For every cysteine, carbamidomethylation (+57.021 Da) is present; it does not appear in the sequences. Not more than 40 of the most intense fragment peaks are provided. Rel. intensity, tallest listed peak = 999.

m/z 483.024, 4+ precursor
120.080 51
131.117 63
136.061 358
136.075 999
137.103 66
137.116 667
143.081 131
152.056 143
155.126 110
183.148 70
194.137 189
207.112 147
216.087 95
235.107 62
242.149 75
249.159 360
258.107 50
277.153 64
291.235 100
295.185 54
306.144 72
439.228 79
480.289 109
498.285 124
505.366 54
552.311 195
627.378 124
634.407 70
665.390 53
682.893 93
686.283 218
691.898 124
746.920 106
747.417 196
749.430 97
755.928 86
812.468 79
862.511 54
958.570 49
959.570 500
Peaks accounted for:
* 155.126 = y1 +K(+8.01)
* 291.235 = y2 +K(+8.01)
* 505.366 = y4 +TL
* 634.407 = y5 +E
* 749.430 = y6 +D
* 862.511 = y7 +L
* 959.570 = y8 +P
* 480.289 = y8^2
* 627.378 = y11^2 +TGK(+8.01)
* 691.898 = y12^2 +E
* 755.928 = y13^2 +Q
* 812.468 = y14^2 +L
* 143.081 = b2 +AA
* 306.144 = b3 +Y
* 137.116 = y1-18
* 682.893 = y12-18^2
* 746.920 = y13-18^2
* 747.417 = y13-17^2
* 194.137 = int. GK(+8.01)
* 207.112 = int. AY-28
* 235.107 = int. AY
* 242.149 = int. LQ
* 249.159 = int. YL-28
* 258.107 = int. QE
* 277.153 = int. YL
* 295.185 = int. TGK(+8.01)
* 136.075 = immonium Y
Rank 1: AAYLQETGK(+8.01)PLDETLK(+8.01)K(+8.01) - very strong, 99%
Modifications: a heavy SILAC label on K9, a heavy SILAC label on K16 and a heavy SILAC label on K17; Protein match: Annexin A1 (ANXA1, P04083); Position in protein: 82-98; Precursor neutral mass: 1928.067 Da; Order taken from the database: T7-K9, T14-L15

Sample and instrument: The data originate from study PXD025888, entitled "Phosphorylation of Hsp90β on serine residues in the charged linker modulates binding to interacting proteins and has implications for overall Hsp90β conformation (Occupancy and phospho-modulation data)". organism=Homo sapiens. Spectrometer: Orbitrap Fusion.